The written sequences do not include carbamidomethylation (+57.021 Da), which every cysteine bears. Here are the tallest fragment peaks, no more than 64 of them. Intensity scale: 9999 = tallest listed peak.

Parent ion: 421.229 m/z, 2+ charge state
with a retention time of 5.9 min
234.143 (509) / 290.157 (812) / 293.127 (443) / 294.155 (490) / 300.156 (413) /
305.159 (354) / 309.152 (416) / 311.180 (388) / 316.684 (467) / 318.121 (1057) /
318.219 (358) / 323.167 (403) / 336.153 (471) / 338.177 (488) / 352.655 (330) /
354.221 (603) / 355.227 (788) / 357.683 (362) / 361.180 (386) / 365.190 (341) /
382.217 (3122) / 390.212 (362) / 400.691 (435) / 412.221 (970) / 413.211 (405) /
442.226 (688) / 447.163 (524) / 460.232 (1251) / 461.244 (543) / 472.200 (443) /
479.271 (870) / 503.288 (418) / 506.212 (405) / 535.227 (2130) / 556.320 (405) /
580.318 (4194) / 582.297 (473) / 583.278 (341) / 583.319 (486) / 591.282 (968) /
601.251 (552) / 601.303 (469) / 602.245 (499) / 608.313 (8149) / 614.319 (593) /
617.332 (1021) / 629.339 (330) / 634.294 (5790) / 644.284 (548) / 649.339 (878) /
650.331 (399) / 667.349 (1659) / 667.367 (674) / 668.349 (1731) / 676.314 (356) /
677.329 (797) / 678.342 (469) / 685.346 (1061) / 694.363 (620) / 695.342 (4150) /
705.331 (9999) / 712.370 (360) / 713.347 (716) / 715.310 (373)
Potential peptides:
- RPGAPESK (confidence 99%)
PTMs: none | Calculated monoisotopic mass: 840.4454 Da | Bond coverage: 6 of 7 | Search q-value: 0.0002 | Organism: Homo sapiens | Neutral mass: 840.443 Da | Stretches of unproven order: P2-G3
Peak labels:
234.143 (509) "y2" / 290.157 (812) "unassigned" / 293.127 (443) "unassigned" / 294.155 (490) "b3-NH3" / 300.156 (413) "unassigned" /
305.159 (354) "unassigned" / 309.152 (416) "unassigned" / 311.180 (388) "b3" / 316.684 (467) "unassigned" / 318.121 (1057) "unassigned" /
318.219 (358) "unassigned" / 323.167 (403) "internal PGAP" / 336.153 (471) "unassigned" / 338.177 (488) "unassigned" / 352.655 (330) "unassigned" /
354.221 (603) "a4" / 355.227 (788) "unassigned" / 357.683 (362) "unassigned" / 361.180 (386) "unassigned" / 365.190 (341) "b4-NH3" /
382.217 (3122) "b4" / 390.212 (362) "unassigned" / 400.691 (435) "unassigned" / 412.221 (970) "prec-H2O 2+" / 413.211 (405) "unassigned" /
442.226 (688) "y4-H2O" / 447.163 (524) "unassigned" / 460.232 (1251) "y4" / 461.244 (543) "unassigned" / 472.200 (443) "unassigned" /
479.271 (870) "b5" / 503.288 (418) "unassigned" / 506.212 (405) "unassigned" / 535.227 (2130) "unassigned" / 556.320 (405) "unassigned" /
580.318 (4194) "a6" / 582.297 (473) "unassigned" / 583.278 (341) "unassigned" / 583.319 (486) "unassigned" / 591.282 (968) "b6-NH3" /
601.251 (552) "unassigned" / 601.303 (469) "unassigned" / 602.245 (499) "unassigned" / 608.313 (8149) "b6" / 614.319 (593) "unassigned" /
617.332 (1021) "unassigned" / 629.339 (330) "unassigned" / 634.294 (5790) "unassigned" / 644.284 (548) "unassigned" / 649.339 (878) "unassigned" /
650.331 (399) "unassigned" / 667.349 (1659) "a7" / 667.367 (674) "unassigned" / 668.349 (1731) "unassigned" / 676.314 (356) "unassigned" /
677.329 (797) "b7-H2O" / 678.342 (469) "unassigned" / 685.346 (1061) "y7" / 694.363 (620) "unassigned" / 695.342 (4150) "b7" /
705.331 (9999) "unassigned" / 712.370 (360) "unassigned" / 713.347 (716) "unassigned" / 715.310 (373) "unassigned"

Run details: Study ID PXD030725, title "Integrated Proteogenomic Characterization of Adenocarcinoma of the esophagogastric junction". The biological material was derived from Homo sapiens. Experimental condition: material: esophagogastric junction tissue. Proteolysis: trypsin. The instrument was autoflex.